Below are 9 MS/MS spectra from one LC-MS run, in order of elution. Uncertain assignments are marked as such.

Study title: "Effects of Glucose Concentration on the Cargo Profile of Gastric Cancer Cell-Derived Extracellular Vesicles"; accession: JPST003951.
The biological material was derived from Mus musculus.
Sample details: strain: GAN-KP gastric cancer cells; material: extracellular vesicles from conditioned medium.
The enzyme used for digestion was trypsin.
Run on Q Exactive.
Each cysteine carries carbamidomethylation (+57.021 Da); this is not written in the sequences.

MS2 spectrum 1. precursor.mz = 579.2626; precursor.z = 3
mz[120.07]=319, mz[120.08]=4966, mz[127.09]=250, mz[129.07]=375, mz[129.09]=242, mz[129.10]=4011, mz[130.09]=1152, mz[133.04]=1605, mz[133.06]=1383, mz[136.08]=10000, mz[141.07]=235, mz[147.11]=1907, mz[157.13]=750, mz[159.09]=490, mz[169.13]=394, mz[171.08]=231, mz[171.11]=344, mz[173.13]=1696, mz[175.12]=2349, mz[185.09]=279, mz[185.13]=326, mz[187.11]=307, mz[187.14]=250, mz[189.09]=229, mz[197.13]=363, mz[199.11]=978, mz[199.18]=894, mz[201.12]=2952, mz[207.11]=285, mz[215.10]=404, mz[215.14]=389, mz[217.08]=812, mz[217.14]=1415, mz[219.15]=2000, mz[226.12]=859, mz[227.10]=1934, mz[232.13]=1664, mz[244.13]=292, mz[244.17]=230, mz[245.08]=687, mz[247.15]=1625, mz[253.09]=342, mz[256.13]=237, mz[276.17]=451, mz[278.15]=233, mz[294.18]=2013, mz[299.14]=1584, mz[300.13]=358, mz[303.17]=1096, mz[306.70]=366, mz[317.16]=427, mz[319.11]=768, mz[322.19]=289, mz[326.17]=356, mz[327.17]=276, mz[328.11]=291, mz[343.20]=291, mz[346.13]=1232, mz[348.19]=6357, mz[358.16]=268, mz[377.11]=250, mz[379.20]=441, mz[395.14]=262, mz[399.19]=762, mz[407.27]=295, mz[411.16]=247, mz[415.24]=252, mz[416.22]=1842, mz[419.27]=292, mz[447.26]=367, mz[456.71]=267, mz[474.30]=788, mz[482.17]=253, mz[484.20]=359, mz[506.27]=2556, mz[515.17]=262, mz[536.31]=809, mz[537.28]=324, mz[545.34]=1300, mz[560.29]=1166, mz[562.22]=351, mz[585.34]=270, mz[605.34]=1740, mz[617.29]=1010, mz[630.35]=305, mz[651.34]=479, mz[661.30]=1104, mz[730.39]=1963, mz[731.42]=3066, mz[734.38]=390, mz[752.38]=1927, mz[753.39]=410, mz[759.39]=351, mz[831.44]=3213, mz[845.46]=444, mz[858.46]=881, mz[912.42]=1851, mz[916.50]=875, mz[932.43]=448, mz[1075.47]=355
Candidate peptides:
1) VDKSCAYCTDELFK	99%
Peak annotations:
147.11  y_1+ +K
294.18  y_2+ +F
407.27  y_3+ +L
536.31  y_4+ +E
651.34  y_5+ +D
326.17  y_5++
752.38  y_6+ +T
912.42  y_7+ +C
456.71  y_7++
1075.47  y_8+ +Y
215.10  b_2+ +VD
343.20  b_3+ +K
661.30  b_6+ +SCA
129.10  y_1-H2O+
130.09  y_1-NH3+
734.38  y_6-H2O+
187.11  a_2+
319.11  SCA internal
328.11  TDE-H2O internal
346.13  TDE internal
358.16  DEL internal
377.11  CTD internal
395.14  CAY internal
482.17  SCAY internal
120.08  imm(F)
133.04  imm(C(cam))
136.08  imm(Y)

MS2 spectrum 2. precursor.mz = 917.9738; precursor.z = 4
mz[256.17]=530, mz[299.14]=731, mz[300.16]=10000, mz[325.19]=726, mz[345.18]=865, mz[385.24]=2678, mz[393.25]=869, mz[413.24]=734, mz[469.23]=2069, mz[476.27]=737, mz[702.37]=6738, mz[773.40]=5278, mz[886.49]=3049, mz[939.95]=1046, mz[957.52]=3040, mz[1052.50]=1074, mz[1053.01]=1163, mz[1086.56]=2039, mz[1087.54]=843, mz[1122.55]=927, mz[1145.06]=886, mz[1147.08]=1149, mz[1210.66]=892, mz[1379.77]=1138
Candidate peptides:
1) VEAIPNSKSEEETSPLVTHQNPAGPVAIAPELESK	60%
Peak annotations:
476.27  y_4+
702.37  y_6+ +PE
773.40  y_7+ +A
886.49  y_8+ +I
957.52  y_9+ +A
1210.66  y_12+ +GPV
300.16  b_3+ +VEA
413.24  b_4+ +I
345.18  y_3-H2O+
385.24  a_4+
256.17  AIA internal
299.14  PNS internal
325.19  IPN internal
469.23  PELE internal

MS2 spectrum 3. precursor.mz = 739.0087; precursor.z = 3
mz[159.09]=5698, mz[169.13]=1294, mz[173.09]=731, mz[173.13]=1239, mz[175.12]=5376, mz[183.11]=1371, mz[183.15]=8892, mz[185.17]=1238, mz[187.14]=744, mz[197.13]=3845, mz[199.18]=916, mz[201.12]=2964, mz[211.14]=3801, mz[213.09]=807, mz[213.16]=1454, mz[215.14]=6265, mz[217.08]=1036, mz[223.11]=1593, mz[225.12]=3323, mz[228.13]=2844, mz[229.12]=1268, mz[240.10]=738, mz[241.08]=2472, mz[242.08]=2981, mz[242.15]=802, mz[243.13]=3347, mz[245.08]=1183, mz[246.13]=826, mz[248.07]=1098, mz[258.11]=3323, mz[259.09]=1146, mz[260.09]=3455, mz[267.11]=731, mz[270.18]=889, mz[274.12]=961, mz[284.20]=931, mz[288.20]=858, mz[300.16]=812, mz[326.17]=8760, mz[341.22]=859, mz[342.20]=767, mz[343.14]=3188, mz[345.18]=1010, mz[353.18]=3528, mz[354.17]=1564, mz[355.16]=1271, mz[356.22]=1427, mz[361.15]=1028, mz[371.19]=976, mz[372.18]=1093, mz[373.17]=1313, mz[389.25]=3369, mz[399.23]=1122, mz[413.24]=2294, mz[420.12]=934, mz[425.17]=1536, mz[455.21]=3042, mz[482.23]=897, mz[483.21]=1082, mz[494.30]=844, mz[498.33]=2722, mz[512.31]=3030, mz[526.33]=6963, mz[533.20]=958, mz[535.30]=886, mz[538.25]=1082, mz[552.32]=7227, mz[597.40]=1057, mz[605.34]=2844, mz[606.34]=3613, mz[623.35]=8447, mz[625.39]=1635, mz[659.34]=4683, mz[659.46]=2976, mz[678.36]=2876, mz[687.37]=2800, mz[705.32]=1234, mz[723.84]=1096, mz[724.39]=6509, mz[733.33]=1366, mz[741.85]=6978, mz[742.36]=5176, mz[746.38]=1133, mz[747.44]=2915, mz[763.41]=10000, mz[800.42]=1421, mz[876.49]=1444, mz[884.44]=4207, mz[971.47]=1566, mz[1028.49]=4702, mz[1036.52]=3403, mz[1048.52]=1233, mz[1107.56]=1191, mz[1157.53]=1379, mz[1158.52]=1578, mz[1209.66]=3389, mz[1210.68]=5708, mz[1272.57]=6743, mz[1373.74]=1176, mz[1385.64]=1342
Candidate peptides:
1) GSDLCSLPLDEGSCTAYTLR	99%
Peak annotations:
175.12  y_1+ +R
288.20  y_2+ +L
389.25  y_3+ +T
552.32  y_4+ +Y
623.35  y_5+ +A
724.39  y_6+ +T
884.44  y_7+ +C
971.47  y_8+ +S
1028.49  y_9+ +G
1157.53  y_10+ +E
1272.57  y_11+ +D
1385.64  y_12+ +L
741.85  y_13++ +P
260.09  b_3+ +GSD
373.17  b_4+ +L
533.20  b_5+ +C
535.30  y_4-NH3+
605.34  y_5-H2O+
606.34  y_5-NH3+
242.08  b_3-H2O+
355.16  b_4-H2O+
345.18  a_4+
733.33  p-NH3+++
326.17  PLD internal
343.14  LCS-H2O internal
361.15  LCS internal
455.21  PLDE internal
1158.52  y_10+ 13C

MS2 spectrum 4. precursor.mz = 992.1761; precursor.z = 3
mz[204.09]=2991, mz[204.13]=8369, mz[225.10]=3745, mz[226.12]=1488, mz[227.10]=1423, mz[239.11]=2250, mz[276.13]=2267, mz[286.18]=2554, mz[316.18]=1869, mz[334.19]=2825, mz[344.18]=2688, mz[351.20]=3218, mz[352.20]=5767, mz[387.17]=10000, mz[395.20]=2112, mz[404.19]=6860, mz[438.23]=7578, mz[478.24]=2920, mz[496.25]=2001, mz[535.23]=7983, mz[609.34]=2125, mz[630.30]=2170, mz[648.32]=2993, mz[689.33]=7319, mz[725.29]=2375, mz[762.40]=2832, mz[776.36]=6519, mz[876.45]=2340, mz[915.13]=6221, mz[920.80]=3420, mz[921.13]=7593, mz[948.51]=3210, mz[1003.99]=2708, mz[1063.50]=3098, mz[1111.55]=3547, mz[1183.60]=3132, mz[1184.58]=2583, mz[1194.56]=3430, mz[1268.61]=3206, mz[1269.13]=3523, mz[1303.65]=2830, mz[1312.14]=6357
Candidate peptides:
1) LTHSGIFTLYSYRDPNSIETLQSFGK	90%
Peak annotations:
204.13  y_2+ +GK
351.20  y_3+ +F
438.23  y_4+ +S
1183.60  y_20++
1312.14  y_23++ +SGI
920.80  y_24+++ +H
352.20  b_3+ +LTH
496.25  b_5+ +SG
609.34  b_6+ +I
876.45  b_15++
1269.13  b_22++
1303.65  y_12-NH3+
334.19  b_3-H2O+
478.24  b_5-H2O+
344.18  IET internal
395.20  HSGI internal
921.13  y_24+++ 13C

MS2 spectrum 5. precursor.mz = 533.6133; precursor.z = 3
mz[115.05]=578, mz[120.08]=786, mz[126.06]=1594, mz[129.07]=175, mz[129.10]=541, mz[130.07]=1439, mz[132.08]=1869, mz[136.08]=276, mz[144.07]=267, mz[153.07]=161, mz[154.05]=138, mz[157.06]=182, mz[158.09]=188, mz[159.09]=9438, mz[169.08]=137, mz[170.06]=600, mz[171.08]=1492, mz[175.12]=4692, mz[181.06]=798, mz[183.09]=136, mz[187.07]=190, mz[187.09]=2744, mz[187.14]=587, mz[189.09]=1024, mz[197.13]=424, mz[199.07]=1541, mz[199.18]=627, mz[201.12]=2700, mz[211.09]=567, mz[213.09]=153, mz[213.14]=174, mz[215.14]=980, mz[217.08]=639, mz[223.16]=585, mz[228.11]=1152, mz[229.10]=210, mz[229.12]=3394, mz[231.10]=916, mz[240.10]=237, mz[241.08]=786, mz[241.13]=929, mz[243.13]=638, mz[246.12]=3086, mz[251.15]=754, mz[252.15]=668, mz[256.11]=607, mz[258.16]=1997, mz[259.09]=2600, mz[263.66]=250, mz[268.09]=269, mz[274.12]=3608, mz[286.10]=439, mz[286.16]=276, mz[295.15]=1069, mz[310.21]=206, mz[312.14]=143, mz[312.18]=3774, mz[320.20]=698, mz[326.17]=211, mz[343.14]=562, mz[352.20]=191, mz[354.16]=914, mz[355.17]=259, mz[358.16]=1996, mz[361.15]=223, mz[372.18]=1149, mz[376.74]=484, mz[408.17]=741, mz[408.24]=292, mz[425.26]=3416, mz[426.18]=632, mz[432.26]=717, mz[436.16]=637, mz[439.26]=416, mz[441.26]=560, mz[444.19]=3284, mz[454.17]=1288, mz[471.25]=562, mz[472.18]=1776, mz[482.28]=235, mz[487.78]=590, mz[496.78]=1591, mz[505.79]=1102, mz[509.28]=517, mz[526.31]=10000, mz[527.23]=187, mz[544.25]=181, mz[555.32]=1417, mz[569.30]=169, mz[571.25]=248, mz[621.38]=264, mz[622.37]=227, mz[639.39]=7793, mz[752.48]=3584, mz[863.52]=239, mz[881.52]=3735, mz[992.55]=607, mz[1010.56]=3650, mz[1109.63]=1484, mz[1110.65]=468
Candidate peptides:
1) ESSWVEELLTLHR	99%
Peak annotations:
175.12  y_1+ +R
312.18  y_2+ +H
425.26  y_3+ +L
213.14  y_3++
526.31  y_4+ +T
263.66  y_4++
639.39  y_5+ +L
320.20  y_5++
752.48  y_6+ +L
376.74  y_6++
881.52  y_7+ +E
441.26  y_7++
1010.56  y_8+ +E
505.79  y_8++
1109.63  y_9+ +V
555.32  y_9++
217.08  b_2+ +ES
158.09  y_1-NH3+
295.15  y_2-NH3+
408.24  y_3-NH3+
509.28  y_4-NH3+
621.38  y_5-H2O+
622.37  y_5-NH3+
863.52  y_7-H2O+
432.26  y_7-H2O++
992.55  y_8-H2O+
496.78  y_8-H2O++
199.07  b_2-H2O+
286.10  b_3-H2O+
472.18  b_4-H2O+
571.25  b_5-H2O+
189.09  a_2+
187.14  LT-CO internal
197.13  LT-H2O internal
201.12  VE-CO internal
215.14  LT internal
223.16  LH-CO internal
229.12  VE internal
231.10  EE-CO internal
241.08  EE-H2O internal
243.13  EL internal
246.12  SW-CO internal
251.15  LH internal
256.11  SW-H2O internal
258.16  WV-CO internal
259.09  EE internal
274.12  SW internal
286.16  WV internal
343.14  SSW-H2O internal
352.20  TLH internal
354.16  EEL-H2O internal
358.16  VEE internal
361.15  SSW internal
372.18  EEL internal
471.25  VEEL internal
159.09  imm(W)

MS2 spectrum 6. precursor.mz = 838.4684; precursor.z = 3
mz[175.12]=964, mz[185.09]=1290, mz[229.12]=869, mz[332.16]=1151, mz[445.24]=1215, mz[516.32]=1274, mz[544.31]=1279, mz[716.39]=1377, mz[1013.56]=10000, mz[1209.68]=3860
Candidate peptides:
1) SPFLVGPVSVSFSPVPSLAEIVER	90%
Peak annotations:
175.12  y_1+ +R
516.32  y_4+ +IVE
716.39  y_6+ +AE
1013.56  y_9+ +PSL
1209.68  y_11+ +PV
185.09  b_2+ +SP
332.16  b_3+ +F
445.24  b_4+ +L
544.31  b_5+ +V
229.12  VE internal

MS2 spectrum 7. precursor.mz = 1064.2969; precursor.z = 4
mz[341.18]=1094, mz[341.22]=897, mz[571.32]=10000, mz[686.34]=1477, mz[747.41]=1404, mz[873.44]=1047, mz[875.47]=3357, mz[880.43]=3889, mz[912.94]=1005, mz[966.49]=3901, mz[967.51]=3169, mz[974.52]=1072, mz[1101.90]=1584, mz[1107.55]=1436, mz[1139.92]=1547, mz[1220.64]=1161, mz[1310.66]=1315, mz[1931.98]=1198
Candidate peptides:
1) AVIGSTYM(ox)LTQDEVLWEKELPSGVEELLNLGHDPLADR	60%
Peak annotations:
571.32  y_5+
686.34  y_6+ +D
880.43  y_8+ +GH
1107.55  y_10+ +NL
1220.64  y_11+ +L
1931.98  y_18+
966.49  y_18++
341.22  b_4+
341.18  PSGV internal

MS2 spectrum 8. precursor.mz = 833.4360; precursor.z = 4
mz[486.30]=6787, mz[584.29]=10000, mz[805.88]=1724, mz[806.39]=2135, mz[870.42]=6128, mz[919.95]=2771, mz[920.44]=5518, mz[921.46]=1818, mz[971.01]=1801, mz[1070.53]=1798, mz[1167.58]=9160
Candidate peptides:
1) DRHDLIAGIDEFLDEVIVLPPGEWDPTIR	60%
Peak annotations:
486.30  y_4+
1070.53  y_9+
1167.58  y_10+ +P
584.29  y_10++
870.42  b_15++
919.95  b_16++ +V
920.44  b_16++ 13C

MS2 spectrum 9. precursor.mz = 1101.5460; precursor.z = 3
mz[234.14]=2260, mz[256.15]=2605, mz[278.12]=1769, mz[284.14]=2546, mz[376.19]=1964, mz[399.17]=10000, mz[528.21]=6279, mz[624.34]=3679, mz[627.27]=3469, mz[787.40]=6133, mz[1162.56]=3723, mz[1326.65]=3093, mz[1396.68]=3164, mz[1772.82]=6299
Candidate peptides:
1) DAPWDEVPLAHSLVGFATAYDFLYNYLSK	60%
Peak annotations:
234.14  y_2+ +SK
624.34  y_5+ +NYL
787.40  y_6+ +Y
1396.68  y_11+
376.19  DFL internal
399.17  PWD internal
528.21  PWDE internal
627.27  PWDEV internal